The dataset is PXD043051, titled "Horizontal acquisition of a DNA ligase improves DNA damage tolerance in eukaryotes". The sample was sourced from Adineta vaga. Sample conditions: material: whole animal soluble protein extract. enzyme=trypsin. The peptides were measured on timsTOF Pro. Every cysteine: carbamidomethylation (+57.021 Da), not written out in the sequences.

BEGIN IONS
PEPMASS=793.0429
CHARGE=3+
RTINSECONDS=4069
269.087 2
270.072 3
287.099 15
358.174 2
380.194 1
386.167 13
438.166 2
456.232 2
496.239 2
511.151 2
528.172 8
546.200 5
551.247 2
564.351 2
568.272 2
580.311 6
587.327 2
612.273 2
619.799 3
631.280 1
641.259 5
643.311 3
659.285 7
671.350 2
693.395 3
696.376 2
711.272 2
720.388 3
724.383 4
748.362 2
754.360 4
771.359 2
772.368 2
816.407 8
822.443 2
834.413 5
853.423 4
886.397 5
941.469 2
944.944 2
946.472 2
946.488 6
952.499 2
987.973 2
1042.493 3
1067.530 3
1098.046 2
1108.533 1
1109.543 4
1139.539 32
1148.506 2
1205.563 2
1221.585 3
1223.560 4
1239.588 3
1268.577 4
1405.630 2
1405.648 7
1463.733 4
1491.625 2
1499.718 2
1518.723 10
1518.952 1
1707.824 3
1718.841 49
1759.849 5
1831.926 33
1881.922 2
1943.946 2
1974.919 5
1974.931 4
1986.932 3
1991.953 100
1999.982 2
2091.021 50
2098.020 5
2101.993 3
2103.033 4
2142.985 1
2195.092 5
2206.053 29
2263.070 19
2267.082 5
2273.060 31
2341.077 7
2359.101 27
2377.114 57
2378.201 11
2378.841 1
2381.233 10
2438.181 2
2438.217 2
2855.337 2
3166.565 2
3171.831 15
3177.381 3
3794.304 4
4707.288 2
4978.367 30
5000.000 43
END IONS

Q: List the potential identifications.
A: NGDVCISILHEPGVDQFGYEK
Probability correct: 99%
Could also be: none close

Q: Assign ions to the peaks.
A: {"y4": 496.239, "y5": 643.311, "y7": 886.397, "y9": 1042.493, "y10": 1139.539, "y11": 1268.577, "y12": 1405.630, "y13": 1518.723, "y14^2+": 816.407, "y15": 1718.841, "y16": 1831.926, "y17": 1991.953, "y18": 2091.021, "y19": 2206.053, "y20": 2263.070, "b3": 287.099, "b4": 386.167, "b5": 546.200, "b6": 659.285, "b10": 1109.543, "b11^2+": 619.799, "y17-NH3": 1974.931, "y17-NH3^2+": 987.973, "b3-H2O": 269.087, "b3-NH3": 270.072, "a4": 358.174, "parent": 2377.114, "internal LHE": 380.194}

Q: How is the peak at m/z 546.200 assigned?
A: It is b5 at m/z 546.200: the first 5 residues (NGDVC), charge 1+.